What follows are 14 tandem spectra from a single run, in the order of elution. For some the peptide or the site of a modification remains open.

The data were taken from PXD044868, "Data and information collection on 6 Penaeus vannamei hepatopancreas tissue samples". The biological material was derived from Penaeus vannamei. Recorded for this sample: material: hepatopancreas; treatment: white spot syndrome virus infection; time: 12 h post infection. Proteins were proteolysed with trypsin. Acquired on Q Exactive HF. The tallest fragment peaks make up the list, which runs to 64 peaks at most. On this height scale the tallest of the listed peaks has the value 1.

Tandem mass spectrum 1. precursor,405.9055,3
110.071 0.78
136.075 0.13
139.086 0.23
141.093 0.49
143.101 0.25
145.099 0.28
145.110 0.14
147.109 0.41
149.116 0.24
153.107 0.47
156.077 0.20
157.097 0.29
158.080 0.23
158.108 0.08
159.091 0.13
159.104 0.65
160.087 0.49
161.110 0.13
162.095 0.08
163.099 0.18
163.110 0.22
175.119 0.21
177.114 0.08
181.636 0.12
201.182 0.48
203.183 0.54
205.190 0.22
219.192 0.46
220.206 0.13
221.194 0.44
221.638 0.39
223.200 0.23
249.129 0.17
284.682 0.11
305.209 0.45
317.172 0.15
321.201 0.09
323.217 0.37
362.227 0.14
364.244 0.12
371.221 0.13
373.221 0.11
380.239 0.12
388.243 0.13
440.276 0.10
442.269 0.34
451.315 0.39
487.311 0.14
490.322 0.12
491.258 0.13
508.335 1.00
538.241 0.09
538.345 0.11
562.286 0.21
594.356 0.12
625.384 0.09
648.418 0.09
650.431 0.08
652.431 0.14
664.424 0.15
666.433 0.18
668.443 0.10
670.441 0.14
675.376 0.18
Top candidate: [+304.2054]-HVIAATGSR (uncertain, 55%)
Peak assignments:
* 110.071 = imm(H)
* 160.087 = y3 2+
* 175.119 = y1
* 221.638 = b1 2+
* 305.209 = cleaved tag
* 440.276 = b6-H2O 2+
* 442.269 = b1
* 491.258 = y5
* 562.286 = y6
* 675.376 = y7

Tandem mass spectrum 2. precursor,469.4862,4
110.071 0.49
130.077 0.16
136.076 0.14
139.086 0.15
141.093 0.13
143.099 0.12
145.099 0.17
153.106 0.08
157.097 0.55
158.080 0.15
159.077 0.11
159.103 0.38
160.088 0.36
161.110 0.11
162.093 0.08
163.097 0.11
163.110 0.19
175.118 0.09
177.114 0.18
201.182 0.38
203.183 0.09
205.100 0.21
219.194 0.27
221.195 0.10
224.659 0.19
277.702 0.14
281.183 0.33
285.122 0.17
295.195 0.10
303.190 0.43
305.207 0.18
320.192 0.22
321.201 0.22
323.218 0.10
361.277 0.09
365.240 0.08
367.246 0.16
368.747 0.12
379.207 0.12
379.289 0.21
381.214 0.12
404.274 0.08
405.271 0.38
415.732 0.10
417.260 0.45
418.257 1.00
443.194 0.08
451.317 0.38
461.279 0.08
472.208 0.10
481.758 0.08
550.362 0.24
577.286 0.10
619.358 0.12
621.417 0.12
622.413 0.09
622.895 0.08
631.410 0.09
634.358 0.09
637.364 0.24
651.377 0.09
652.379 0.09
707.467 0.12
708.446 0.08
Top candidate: unknown

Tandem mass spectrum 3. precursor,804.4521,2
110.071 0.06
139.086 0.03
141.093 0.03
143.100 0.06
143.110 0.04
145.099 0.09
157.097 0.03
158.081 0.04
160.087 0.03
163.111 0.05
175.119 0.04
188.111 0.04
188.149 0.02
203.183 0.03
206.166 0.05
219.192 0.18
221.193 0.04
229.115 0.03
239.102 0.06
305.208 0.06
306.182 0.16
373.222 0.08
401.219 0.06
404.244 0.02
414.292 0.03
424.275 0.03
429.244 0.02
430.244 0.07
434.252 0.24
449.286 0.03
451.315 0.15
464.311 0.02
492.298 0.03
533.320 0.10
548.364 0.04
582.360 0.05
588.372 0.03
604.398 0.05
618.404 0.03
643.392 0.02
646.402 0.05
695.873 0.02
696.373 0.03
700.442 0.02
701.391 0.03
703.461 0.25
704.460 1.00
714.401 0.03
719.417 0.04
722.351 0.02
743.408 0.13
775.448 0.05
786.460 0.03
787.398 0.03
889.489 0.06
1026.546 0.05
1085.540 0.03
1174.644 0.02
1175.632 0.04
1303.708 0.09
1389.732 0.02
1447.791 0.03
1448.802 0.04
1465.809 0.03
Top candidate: [+304.2054]-EVIENHMK[+304.2054] (probable, 95%)
Precursor mass error: -4.1 ppm
Source protein: Putative carbohydrate sulfotransferase 5-like isoform X1 (C7M84_013454, A0A423SVV8)
Peak assignments:
* 110.071 = imm(H)
* 434.252 = b1
* 451.315 = y1
* 533.320 = b2
* 582.360 = y2
* 618.404 = a3
* 646.402 = b3
* 719.417 = y3
* 775.448 = b4
* 889.489 = b5
* 1026.546 = b6
* 1174.644 = y7

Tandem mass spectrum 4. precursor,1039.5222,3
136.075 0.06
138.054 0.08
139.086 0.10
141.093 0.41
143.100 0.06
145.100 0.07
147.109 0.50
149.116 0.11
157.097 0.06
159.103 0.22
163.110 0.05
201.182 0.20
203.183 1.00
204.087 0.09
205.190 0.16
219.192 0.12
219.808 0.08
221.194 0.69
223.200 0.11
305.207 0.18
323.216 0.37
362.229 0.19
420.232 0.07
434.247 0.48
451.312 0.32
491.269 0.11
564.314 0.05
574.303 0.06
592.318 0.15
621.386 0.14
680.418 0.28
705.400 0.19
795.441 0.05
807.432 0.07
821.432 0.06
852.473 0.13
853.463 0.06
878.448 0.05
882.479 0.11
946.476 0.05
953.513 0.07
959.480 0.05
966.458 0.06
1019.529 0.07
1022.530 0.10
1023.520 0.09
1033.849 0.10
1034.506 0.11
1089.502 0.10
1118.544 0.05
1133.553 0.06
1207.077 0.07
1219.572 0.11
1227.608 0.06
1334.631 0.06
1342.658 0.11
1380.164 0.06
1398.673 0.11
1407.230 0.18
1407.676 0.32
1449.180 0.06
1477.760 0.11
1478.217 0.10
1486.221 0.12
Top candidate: unknown

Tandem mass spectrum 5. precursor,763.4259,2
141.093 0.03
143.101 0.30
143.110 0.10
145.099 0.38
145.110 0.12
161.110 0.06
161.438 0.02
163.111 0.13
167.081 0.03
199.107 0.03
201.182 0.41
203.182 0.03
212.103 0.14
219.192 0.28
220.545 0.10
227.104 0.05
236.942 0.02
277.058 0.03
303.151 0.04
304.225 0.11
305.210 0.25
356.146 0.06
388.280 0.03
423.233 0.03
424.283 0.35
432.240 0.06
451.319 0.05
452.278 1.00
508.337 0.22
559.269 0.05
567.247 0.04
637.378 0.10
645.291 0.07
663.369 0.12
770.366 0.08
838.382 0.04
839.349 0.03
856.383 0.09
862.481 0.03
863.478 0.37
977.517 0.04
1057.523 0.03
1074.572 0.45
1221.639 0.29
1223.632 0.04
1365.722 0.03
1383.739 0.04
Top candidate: [+304.2054]-FPNPEEGK[+304.2054] (favoured, 80%)
Peak assignments:
* 212.103 = int PN
* 305.210 = cleaved tag
* 356.146 = int PEE
* 423.233 = y5-H2O 2+
* 424.283 = a1
* 432.240 = y5 2+
* 451.319 = y1
* 452.278 = b1
* 508.337 = y2
* 637.378 = y3
* 663.369 = b3
* 863.478 = y5
* 977.517 = y6
* 1057.523 = b7-H2O
* 1074.572 = y7

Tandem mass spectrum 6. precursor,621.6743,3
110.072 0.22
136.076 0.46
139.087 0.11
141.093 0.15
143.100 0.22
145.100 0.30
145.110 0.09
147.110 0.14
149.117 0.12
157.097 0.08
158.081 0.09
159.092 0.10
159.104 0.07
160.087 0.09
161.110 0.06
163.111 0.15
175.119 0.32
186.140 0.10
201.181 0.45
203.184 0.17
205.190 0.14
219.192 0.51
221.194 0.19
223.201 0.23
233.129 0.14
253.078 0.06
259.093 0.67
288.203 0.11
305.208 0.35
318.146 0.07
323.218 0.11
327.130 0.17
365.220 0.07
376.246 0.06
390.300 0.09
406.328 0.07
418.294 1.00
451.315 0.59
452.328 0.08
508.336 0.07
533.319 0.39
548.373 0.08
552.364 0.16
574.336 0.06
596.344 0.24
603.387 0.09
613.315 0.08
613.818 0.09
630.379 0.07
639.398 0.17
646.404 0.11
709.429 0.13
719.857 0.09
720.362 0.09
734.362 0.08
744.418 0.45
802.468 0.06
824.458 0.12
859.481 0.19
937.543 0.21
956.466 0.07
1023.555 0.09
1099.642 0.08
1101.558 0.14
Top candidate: [+304.2054]-IPDNPYGYSTK[+304.2054] (secure, 99%)
Precursor mass error: -1.3 ppm
Peak assignments:
* 136.076 = imm(Y)
* 318.146 = int PYG
* 327.130 = int PDN
* 390.300 = a1
* 418.294 = b1
* 451.315 = y1
* 552.364 = y2
* 630.379 = b3
* 639.398 = y3
* 744.418 = b4
* 802.468 = y4
* 824.458 = b5-NH3
* 859.481 = y5

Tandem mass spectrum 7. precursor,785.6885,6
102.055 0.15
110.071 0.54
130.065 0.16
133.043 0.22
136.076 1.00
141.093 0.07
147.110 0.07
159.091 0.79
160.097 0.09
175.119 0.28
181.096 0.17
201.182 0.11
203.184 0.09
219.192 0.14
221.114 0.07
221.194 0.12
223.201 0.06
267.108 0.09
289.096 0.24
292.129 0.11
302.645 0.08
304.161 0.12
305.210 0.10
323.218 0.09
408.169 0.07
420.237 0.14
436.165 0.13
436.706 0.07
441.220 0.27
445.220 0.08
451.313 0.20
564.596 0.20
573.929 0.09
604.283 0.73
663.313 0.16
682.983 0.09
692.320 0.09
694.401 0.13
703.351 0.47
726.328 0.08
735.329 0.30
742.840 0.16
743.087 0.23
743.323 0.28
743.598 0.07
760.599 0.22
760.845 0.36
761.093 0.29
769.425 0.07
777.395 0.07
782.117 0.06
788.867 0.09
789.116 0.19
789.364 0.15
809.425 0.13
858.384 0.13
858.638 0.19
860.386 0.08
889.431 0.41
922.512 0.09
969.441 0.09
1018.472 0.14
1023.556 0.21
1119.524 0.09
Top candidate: [+304.2054]-DVDRYQEDC[+57.0215]PHFAHEPTGVTHGDALYDC[+57.0215]TEWVYHER (probable, 90%)
Precursor mass error: +3.4 ppm
Source protein: Hemolymph clottable protein (C7M84_016267, A0A423SNP0)
Peak assignments:
* 102.055 = imm(E)
* 110.071 = imm(H)
* 133.043 = imm(C(cam))
* 136.076 = imm(Y)
* 159.091 = imm(W)
* 160.097 = imm(W) M+1
* 175.119 = y1
* 221.114 = y3 2+
* 267.108 = int HE
* 292.129 = int YQ
* 302.645 = y4 2+
* 304.161 = y2
* 305.210 = cleaved tag
* 420.237 = b1
* 436.706 = y6-NH3 2+
* 441.220 = y3
* 445.220 = y6 2+
* 573.929 = b11 3+
* 604.283 = y4
* 663.313 = b8 2+
* 692.320 = b14 3+
* 703.351 = y5
* 735.329 = b15 3+
* 743.323 = b9 2+
* 860.386 = b11 2+
* 889.431 = y6
* 969.441 = b13 2+
* 1018.472 = y7
* 1119.524 = y8

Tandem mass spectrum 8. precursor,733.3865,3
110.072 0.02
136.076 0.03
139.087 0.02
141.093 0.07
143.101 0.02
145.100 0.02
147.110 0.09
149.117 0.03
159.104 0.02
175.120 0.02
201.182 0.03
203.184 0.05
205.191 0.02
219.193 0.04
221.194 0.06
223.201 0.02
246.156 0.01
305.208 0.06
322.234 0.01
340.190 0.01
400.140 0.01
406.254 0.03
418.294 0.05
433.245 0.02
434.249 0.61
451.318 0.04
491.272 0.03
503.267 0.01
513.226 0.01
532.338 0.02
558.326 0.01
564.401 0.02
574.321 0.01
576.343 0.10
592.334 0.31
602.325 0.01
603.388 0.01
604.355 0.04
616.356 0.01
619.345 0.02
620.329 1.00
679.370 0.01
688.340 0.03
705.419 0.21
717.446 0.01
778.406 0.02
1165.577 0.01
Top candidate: [+304.2054]-NLM[+15.9949]VSSTYGDDMLK[+304.2054] (outside chance, 35%)
Peak assignments:
* 136.076 = imm(Y)
* 451.318 = y1
* 532.338 = b2
* 564.401 = y2
* 679.370 = b3

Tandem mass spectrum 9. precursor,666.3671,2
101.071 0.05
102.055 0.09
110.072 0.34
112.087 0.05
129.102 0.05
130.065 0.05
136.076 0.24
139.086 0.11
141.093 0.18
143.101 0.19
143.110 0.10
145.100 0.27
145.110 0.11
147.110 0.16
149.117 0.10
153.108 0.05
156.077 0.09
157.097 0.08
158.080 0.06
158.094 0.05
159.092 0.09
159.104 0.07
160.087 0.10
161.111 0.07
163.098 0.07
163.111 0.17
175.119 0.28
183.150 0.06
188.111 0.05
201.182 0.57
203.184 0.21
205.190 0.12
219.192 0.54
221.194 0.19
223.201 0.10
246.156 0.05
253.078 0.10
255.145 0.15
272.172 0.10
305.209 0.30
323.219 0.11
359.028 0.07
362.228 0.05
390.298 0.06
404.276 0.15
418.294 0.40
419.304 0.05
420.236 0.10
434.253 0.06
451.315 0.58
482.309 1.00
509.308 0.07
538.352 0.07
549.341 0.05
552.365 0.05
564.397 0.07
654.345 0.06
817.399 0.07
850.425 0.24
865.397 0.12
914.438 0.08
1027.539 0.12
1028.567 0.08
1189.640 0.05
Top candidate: [+304.2054]-IMEGDPLPR (favoured, 80%)
Peak assignments:
* 102.055 = imm(E)
* 112.087 = imm(R-NH3)
* 158.094 = y1-NH3
* 175.119 = y1
* 255.145 = y2-NH3
* 272.172 = y2
* 390.298 = a1
* 418.294 = b1
* 482.309 = y4
* 549.341 = b2
* 654.345 = y6
* 850.425 = b5
* 914.438 = y8

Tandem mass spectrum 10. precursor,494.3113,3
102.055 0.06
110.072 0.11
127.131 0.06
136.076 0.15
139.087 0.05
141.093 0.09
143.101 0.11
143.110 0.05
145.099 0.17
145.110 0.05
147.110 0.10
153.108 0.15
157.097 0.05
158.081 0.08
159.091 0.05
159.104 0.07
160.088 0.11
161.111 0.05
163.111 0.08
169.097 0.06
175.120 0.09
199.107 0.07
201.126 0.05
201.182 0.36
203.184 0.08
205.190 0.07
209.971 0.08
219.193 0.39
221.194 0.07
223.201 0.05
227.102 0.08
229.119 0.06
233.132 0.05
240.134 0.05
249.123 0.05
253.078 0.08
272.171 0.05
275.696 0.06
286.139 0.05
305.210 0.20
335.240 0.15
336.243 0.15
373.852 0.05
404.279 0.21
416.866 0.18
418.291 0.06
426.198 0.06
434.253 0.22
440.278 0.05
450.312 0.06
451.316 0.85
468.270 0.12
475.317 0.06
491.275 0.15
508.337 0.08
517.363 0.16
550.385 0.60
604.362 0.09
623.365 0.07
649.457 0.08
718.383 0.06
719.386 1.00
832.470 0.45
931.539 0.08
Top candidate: [+304.2054]-EGLDLVVK[+304.2054] (probable, 95%)
Precursor mass error: -0.1 ppm
Source protein: Putative multidrug resistance-associated protein 1 isoform X7 (C7M84_008472, A0A423T9F7)
Peak assignments:
* 102.055 = imm(E)
* 229.119 = int LD
* 275.696 = y2 2+
* 286.139 = int GLD
* 305.210 = cleaved tag
* 434.253 = b1
* 451.316 = y1
* 491.275 = b2
* 550.385 = y2
* 604.362 = b3
* 649.457 = y3
* 719.386 = b4
* 832.470 = b5
* 931.539 = b6

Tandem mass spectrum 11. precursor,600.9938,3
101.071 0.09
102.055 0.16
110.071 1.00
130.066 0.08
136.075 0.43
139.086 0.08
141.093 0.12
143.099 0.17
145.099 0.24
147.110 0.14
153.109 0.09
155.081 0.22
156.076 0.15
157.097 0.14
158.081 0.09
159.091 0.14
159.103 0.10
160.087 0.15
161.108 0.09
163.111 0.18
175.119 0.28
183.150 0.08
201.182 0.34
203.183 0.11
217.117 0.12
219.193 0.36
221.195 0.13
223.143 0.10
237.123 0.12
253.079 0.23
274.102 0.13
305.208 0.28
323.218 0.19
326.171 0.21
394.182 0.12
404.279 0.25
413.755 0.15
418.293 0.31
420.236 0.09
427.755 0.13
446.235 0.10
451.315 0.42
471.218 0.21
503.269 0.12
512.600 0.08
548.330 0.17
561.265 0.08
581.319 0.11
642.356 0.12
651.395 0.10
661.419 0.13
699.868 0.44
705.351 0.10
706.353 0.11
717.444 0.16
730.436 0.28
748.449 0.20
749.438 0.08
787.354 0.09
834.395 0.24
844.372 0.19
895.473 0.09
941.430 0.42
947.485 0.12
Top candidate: [+304.2054]-LIEGHIENELSSR (uncertain, 60%)
Peak assignments:
* 102.055 = imm(E)
* 110.071 = imm(H)
* 175.119 = y1
* 418.293 = b1
* 427.755 = b5 2+
* 705.351 = y6
* 717.444 = b4
* 834.395 = y7
* 947.485 = y8

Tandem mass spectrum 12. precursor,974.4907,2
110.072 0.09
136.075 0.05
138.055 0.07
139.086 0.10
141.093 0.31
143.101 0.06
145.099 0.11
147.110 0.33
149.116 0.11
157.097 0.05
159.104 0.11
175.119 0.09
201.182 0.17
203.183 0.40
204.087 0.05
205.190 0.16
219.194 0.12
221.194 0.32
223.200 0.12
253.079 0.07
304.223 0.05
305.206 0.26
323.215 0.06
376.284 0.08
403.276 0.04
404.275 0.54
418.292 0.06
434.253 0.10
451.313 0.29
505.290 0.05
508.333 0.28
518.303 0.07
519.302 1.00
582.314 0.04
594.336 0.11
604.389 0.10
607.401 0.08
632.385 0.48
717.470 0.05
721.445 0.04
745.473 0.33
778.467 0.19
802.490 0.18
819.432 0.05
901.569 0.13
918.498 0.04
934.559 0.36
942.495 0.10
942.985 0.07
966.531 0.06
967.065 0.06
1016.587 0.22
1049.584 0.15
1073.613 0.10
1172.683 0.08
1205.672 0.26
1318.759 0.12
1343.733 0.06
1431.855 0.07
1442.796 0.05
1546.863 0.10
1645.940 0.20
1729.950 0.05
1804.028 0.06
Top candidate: [+304.2054]-EAWQVWADM[+15.9949]PAPAR (uncertain, 40%)
Peak assignments:
* 175.119 = y1
* 434.253 = b1
* 505.290 = b2
* 594.336 = y6-CH4SO
* 819.432 = b4
* 918.498 = b5

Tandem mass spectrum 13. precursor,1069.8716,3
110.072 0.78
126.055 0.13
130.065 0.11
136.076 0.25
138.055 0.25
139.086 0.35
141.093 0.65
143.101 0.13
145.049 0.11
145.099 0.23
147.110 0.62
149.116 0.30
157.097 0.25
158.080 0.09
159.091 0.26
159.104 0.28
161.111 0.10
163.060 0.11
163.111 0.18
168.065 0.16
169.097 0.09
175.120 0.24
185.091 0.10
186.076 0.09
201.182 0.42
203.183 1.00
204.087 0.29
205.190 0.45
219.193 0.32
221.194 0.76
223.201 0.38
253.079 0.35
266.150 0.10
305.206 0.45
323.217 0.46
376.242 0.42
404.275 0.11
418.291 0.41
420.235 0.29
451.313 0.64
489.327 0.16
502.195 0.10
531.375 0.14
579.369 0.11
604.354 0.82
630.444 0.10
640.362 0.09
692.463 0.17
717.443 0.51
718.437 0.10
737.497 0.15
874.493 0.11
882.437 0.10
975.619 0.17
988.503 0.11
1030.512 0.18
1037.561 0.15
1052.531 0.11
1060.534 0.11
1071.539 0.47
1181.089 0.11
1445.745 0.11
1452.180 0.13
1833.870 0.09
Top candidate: unknown

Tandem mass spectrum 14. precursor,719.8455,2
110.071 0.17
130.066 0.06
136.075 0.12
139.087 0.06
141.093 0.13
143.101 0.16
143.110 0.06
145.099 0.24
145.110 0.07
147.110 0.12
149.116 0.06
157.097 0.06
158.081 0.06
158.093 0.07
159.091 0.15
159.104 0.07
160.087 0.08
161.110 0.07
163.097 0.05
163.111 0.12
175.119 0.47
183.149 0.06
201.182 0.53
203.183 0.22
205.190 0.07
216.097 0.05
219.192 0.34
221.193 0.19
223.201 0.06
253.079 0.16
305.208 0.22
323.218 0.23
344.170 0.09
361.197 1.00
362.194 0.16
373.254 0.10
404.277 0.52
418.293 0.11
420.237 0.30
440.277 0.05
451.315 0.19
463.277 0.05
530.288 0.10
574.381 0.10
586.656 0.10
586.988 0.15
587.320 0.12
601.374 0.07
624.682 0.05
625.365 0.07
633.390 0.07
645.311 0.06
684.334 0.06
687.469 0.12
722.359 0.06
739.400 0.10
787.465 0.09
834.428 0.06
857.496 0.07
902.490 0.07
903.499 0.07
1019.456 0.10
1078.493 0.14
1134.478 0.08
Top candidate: [+304.2054]-DWDLEDWR (uncertain, 60%)
Peak assignments:
* 158.093 = y1-NH3
* 159.091 = imm(W)
* 175.119 = y1
* 344.170 = y2-NH3
* 361.197 = y2
* 420.237 = b1
* 834.428 = b4
* 1019.456 = y7
* 1078.493 = b6